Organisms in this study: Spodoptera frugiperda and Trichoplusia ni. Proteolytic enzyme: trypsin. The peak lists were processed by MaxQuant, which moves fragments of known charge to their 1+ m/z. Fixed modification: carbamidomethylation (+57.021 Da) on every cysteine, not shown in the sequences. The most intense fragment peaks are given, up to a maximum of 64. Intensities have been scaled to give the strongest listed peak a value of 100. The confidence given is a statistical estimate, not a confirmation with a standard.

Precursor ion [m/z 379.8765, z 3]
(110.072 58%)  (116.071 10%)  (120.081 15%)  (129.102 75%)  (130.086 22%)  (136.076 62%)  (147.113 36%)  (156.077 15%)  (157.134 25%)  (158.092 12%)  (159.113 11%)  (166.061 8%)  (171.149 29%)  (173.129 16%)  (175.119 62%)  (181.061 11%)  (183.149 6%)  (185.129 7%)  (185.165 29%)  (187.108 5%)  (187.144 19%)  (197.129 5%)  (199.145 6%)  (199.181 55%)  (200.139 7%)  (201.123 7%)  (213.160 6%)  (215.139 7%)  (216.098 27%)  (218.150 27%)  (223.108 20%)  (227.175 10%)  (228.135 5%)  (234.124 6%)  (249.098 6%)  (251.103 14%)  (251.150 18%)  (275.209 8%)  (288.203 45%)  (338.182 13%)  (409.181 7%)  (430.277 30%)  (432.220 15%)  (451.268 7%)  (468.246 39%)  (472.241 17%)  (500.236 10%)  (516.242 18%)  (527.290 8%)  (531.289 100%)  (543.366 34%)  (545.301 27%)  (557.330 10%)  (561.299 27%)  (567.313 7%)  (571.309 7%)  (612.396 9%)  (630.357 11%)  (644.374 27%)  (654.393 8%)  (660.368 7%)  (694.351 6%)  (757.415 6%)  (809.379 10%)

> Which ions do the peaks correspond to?
m/z 147.11: y1 +K
m/z 218.15: y2 +A
m/z 468.25: y4 +SY
m/z 567.31: y5 +V
m/z 472.24: b4
m/z 571.31: b5 +V
m/z 757.42: b7 +VS
m/z 129.10: y1-H2O
m/z 130.09: y1-NH3
m/z 200.14: y2-H2O
m/z 201.12: y2-NH3
m/z 136.08: imm. Y

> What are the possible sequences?
  VKEDVVSYAK | 99%

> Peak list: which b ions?
b4, b5 and b7.

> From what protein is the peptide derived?
Myosin-VIIa isoform X1 (LOC118273718, A0A9R0ENE9, Spodoptera frugiperda), residues 1445 to 1454 (not unique: other genes encoding it, 3).

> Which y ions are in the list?
y1, y2, y4 and y5.

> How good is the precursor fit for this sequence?
m/z calculated: 379.8765. Resulting error: -0.1 ppm.